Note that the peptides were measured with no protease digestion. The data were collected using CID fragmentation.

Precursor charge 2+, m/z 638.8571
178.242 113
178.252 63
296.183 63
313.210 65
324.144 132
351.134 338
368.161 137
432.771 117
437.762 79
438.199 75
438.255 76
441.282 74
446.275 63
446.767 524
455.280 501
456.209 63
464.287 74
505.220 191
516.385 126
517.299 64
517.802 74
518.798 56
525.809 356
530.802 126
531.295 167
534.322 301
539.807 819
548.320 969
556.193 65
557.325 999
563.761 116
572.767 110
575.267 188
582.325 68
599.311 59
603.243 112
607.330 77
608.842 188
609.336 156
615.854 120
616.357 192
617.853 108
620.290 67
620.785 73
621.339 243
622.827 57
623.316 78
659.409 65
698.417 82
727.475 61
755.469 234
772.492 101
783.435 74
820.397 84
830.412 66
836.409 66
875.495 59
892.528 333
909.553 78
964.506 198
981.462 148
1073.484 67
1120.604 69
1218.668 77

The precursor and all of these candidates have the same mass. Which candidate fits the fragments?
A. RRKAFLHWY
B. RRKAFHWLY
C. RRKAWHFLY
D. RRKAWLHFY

Option A, RRKAFLHWY.

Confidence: very strong, 99%
Peak identities:
y2	368.16
y3	505.22
y6	836.41
y7	964.51
y8	1120.60
b2	313.21
b5	659.41
b6	772.49
b7	909.55
b7^2	455.28
b8^2	548.32
b2-17	296.18
b6-17	755.47
b7-17	892.53
b7-18^2	446.28
b7-17^2	446.77
b8-17^2	539.81
int(HW)	324.14